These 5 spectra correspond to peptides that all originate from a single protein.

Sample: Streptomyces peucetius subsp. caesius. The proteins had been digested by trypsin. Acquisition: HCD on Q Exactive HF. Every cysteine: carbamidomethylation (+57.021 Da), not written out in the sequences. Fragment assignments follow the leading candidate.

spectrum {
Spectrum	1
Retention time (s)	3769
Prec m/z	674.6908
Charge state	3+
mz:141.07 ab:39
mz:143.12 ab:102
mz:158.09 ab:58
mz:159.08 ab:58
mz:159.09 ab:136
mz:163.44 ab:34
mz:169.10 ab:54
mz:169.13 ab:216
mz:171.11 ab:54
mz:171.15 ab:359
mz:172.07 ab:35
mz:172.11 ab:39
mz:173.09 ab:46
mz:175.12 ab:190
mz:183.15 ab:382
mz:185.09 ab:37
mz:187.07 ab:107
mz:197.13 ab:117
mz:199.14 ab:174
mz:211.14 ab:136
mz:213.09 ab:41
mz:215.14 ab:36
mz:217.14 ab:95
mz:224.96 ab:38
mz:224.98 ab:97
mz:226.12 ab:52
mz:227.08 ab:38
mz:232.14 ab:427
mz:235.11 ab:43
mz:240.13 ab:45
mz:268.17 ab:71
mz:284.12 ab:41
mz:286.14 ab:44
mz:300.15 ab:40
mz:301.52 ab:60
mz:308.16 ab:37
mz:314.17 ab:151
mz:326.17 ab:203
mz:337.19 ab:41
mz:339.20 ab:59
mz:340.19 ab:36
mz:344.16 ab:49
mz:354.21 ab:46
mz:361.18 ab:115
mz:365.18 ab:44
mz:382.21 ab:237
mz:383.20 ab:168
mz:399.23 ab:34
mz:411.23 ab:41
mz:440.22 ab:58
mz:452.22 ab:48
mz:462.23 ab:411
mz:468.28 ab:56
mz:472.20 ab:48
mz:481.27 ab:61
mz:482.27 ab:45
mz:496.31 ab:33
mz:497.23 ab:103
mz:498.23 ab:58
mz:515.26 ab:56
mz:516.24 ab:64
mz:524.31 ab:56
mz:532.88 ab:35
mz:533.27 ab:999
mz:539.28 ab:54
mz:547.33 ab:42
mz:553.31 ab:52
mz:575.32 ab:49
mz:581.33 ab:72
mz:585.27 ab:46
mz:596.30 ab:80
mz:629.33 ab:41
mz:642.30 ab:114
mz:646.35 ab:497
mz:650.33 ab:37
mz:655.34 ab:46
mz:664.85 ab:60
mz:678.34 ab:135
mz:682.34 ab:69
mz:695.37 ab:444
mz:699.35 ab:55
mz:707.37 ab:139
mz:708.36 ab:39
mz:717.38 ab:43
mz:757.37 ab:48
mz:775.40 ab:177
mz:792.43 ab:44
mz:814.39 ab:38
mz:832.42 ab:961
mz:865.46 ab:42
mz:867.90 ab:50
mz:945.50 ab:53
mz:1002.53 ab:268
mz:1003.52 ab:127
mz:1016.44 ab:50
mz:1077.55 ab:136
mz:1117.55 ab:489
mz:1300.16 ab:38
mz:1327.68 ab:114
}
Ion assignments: internal LG-CO at 143.12 | y1-NH3+ at 158.09 | internal GE-CO at 159.08 | internal LG at 171.11 | a2+ at 171.15 | internal GN at 172.07 | internal AT at 173.09 | y1+ at 175.12 | internal PL-CO at 183.15 | internal DP-CO at 185.09 | internal GE at 187.07 | b2+ at 199.14 | internal PL at 211.14 | internal DP at 213.09 | y2+ at 232.14 | internal PLG at 268.17 | internal IDG at 286.14 | internal LGE at 300.15 | b3+ at 314.17 | internal DPL at 326.17 | y3-NH3+ at 344.16 | y3+ at 361.18 | internal PLGN at 382.21 | internal DPLG at 383.20 | b4+ at 411.23 | internal NPID at 440.22 | y4+ at 462.23 | y5-H2O+ at 515.26 | y5-NH3+ at 516.24 | b5+ at 524.31 | y5+ at 533.27 | b6+ at 581.33 | y6-NH3+ at 629.33 | y6+ at 646.35 | y13-H2O++ at 655.34 | b7-NH3+ at 678.34 | b7+ at 695.37 | y7+ at 775.40 | b8+ at 792.43 | y8-H2O+ at 814.39 | y8+ at 832.42 | y9+ at 945.50 | y10+ at 1002.53 | b10-NH3+ at 1003.52 | b11+ at 1077.55 | y11+ at 1117.55 | y13+ at 1327.68
Assignment: VVDPLGNPIDGLGEIATEGR [0.99]

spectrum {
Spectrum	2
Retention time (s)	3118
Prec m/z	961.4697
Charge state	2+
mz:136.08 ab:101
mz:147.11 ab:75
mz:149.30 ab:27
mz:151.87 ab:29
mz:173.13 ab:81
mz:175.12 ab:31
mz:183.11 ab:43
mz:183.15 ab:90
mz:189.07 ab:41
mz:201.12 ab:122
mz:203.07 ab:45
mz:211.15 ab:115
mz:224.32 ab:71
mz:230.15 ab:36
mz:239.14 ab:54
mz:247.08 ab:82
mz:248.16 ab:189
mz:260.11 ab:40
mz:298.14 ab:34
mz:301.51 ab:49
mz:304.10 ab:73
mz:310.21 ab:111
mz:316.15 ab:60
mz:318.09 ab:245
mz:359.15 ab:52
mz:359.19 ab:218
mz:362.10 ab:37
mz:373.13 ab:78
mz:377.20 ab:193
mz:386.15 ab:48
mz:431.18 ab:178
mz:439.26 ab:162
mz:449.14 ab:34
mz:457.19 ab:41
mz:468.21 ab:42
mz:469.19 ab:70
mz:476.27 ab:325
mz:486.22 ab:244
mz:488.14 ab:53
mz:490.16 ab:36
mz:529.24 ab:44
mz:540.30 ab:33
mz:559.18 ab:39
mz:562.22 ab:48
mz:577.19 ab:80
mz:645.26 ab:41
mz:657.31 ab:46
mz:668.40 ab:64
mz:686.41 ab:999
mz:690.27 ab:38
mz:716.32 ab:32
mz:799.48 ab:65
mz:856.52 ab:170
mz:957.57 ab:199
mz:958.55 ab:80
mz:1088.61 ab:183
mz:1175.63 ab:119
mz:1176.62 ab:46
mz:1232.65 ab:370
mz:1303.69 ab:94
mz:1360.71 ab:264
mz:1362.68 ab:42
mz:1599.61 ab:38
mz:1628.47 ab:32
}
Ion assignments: y1+ at 147.11 | a2+ at 173.13 | b2-H2O+ at 183.11 | internal LP-CO at 183.15 | internal MG at 189.07 | b2+ at 201.12 | internal LP at 211.15 | y2-H2O+ at 230.15 | internal DM at 247.08 | y2+ at 248.16 | internal MGA at 260.11 | b3-H2O+ at 298.14 | internal DMG at 304.10 | internal PIV at 310.21 | b3+ at 316.15 | internal SDD at 318.09 | y3-H2O+ at 359.19 | internal DDM at 362.10 | y3+ at 377.20 | b4+ at 431.18 | internal PIVE at 439.26 | internal SDDM at 449.14 | y4+ at 476.27 | internal PIVET at 540.30 | b5+ at 562.22 | y6-H2O+ at 668.40 | y6+ at 686.41 | b7+ at 690.27 | y7+ at 799.48 | y8+ at 856.52 | y9+ at 957.57 | y10+ at 1088.61 | y11+ at 1175.63 | y12+ at 1232.65 | y13+ at 1303.69 | y14+ at 1360.71
Assignment: LSDDMGAGSMTGLPIVETK [0.99]

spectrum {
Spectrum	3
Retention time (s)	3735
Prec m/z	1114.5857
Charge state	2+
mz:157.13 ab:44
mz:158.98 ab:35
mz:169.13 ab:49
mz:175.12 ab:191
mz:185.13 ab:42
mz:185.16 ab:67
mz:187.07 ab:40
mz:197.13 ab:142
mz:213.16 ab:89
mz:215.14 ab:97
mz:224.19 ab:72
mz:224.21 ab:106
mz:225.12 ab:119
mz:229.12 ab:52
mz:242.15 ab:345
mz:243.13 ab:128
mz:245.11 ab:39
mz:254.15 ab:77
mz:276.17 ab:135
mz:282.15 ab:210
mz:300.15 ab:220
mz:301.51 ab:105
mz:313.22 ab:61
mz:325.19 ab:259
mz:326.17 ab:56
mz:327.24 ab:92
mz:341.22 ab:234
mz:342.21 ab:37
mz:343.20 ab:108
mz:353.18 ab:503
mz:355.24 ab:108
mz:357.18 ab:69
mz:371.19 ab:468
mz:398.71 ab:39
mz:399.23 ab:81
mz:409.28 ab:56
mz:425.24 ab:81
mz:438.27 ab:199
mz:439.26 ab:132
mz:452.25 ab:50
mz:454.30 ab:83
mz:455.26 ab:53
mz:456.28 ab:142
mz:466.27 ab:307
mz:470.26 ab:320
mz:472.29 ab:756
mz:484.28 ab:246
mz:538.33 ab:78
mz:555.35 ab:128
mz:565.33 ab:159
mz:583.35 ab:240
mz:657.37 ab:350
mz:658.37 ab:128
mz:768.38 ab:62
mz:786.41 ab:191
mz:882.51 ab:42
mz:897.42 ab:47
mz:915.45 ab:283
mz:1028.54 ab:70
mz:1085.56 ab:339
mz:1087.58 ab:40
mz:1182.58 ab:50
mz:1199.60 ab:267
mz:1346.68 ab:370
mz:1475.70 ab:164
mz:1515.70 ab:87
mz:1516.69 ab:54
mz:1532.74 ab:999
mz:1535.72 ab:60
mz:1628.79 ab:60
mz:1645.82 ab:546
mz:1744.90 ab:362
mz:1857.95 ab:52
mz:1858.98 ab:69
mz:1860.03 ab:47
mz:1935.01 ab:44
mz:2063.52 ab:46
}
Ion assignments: internal AI-CO at 157.13 | internal PV-CO at 169.13 | y1+ at 175.12 | internal AI at 185.13 | internal IV-CO at 185.16 | internal GE at 187.07 | internal PV at 197.13 | internal IV at 213.16 | a2+ at 215.14 | b2-H2O+ at 225.12 | internal IGA at 242.15 | b2+ at 243.13 | y2+ at 276.17 | b3-H2O+ at 282.15 | b3+ at 300.15 | internal QPV at 325.19 | internal GAIV at 341.22 | a4+ at 343.20 | b4-H2O+ at 353.18 | internal IGAI at 355.24 | b4+ at 371.19 | internal VLGE at 399.23 | y4-NH3+ at 455.26 | a5+ at 456.28 | b5-H2O+ at 466.27 | y4+ at 472.29 | b5+ at 484.28 | a6+ at 555.35 | b6-H2O+ at 565.33 | b6+ at 583.35 | y6+ at 657.37 | y7+ at 786.41 | b9+ at 882.51 | y8+ at 915.45 | y9+ at 1028.54 | y10+ at 1085.56 | y11-NH3+ at 1182.58 | y11+ at 1199.60 | y12+ at 1346.68 | y13+ at 1475.70 | y14-NH3+ at 1515.70 | y14+ at 1532.74 | b16+ at 1628.79 | y15+ at 1645.82 | y16+ at 1744.90 | y17+ at 1857.95 | b19-H2O+ at 1935.01
Assignment: EIGAIVLGEFNGIEEGQPVTR [0.99]

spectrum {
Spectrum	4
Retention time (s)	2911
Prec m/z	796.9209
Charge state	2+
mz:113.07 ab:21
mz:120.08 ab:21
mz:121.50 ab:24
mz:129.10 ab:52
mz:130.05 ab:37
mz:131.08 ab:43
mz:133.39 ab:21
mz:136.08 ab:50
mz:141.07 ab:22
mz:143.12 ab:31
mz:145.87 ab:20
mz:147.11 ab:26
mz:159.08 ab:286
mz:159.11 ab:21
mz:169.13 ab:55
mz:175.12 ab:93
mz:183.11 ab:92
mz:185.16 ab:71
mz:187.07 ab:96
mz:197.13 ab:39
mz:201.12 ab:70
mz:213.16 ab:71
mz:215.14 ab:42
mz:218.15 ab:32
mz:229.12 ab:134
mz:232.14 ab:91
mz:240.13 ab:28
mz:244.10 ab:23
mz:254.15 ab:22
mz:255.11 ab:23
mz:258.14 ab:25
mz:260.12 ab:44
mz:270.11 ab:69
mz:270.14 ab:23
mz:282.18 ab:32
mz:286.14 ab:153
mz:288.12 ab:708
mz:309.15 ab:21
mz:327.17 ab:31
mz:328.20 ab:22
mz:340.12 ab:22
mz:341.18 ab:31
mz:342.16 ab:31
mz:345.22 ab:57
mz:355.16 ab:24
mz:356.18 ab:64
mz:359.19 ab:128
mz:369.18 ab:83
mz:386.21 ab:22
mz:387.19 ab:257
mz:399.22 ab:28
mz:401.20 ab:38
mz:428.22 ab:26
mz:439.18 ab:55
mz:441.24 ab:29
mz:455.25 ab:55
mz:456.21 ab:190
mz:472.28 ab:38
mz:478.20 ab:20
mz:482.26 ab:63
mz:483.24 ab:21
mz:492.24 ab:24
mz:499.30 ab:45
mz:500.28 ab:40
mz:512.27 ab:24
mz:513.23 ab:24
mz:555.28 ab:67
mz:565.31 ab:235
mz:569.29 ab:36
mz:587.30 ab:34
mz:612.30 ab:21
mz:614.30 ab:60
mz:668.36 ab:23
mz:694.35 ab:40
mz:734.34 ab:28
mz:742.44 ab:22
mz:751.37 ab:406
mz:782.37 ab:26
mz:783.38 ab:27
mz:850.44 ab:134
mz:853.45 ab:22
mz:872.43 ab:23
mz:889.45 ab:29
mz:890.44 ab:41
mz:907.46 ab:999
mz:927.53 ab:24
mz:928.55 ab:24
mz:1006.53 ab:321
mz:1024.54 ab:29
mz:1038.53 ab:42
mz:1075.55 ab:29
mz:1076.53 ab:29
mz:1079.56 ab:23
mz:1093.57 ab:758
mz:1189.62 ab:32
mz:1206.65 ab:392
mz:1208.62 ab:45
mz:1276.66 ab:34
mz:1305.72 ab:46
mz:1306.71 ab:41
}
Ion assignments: a2+ at 131.08 | immonium Y at 136.08 | b2-H2O+ at 141.07 | b2+ at 159.08 | y1+ at 175.12 | internal LS-H2O at 183.11 | internal VL-CO at 185.16 | internal GE at 187.07 | internal LS at 201.12 | internal VL at 213.16 | internal EV at 229.12 | y2+ at 232.14 | internal GEG at 244.10 | a3+ at 260.12 | b3-H2O+ at 270.11 | internal GEV at 286.14 | b3+ at 288.12 | y3-NH3+ at 328.20 | y3+ at 345.22 | a4+ at 359.19 | b4-H2O+ at 369.18 | b4+ at 387.19 | internal GEVL at 399.22 | b5-H2O+ at 482.26 | y5+ at 565.31 | b6-H2O+ at 569.29 | b6+ at 587.30 | y6+ at 694.35 | y7-NH3+ at 734.34 | y7+ at 751.37 | y8+ at 850.44 | y9-H2O+ at 889.45 | y9-NH3+ at 890.44 | y9+ at 907.46 | y10+ at 1006.53 | y11-H2O+ at 1075.55 | y11-NH3+ at 1076.53 | y11+ at 1093.57 | y12-NH3+ at 1189.62 | y12+ at 1206.65 | y13+ at 1305.72
Assignment: TGEVLSVGVGEGYLGR [0.99]

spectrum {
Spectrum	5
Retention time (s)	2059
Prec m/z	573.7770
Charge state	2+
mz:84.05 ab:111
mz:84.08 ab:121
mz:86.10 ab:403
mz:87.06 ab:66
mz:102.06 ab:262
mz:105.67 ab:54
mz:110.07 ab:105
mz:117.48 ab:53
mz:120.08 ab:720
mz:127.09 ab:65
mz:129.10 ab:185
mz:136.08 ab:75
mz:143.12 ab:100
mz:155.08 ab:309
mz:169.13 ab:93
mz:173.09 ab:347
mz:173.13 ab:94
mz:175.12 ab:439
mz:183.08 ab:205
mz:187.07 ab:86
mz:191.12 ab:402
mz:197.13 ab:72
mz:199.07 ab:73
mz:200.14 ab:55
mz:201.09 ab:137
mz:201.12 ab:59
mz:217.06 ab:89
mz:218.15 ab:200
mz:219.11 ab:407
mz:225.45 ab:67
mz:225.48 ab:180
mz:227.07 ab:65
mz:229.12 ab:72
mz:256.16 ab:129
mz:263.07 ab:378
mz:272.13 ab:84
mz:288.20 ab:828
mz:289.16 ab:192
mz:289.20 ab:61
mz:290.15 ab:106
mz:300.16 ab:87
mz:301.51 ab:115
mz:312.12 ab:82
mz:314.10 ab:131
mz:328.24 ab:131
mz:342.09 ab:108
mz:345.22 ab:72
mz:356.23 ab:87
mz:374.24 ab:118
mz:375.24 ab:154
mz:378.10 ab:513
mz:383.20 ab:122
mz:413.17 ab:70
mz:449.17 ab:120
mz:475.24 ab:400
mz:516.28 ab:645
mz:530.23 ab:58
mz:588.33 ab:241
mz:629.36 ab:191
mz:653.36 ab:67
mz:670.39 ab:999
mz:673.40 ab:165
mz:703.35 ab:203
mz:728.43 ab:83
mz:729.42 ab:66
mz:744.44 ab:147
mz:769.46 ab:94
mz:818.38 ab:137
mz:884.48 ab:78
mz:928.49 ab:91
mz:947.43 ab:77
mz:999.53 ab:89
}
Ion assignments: immonium L/I at 86.10 | y1+ at 175.12 | b2-CH4SO+ at 199.07 | b2+ at 263.07 | y2+ at 288.20 | internal ADI at 300.16 | b3-CH4SO+ at 314.10 | b3+ at 378.10 | y6-NH3+ at 653.36 | y6+ at 670.39 | y7+ at 769.46 | y8+ at 884.48 | y9+ at 999.53
Assignment: M[Oxidation]DDVPVADIR [0.99]
Likely also present: EAEDDLWNR/2 at m/z 574.26, with b2+ at 201.09 | y2+ at 289.16 | y3+ at 475.24 | y4+ at 588.33 | y5+ at 703.35 | y6+ at 818.38 | y7+ at 947.43

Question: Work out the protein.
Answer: ATP synthase subunit alpha (atpA, A0ABY6IC07).

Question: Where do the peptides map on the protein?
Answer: EIGAIVLGEFNGIEEGQPVTR (74-94), TGEVLSVGVGEGYLGR (95-110), VVDPLGNPIDGLGEIATEGR (111-130), LSDDMGAGSMTGLPIVETK (316-334), MDDVPVADIR (457-466).

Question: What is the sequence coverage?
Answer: Together they cover 86 out of 530 residues (16%).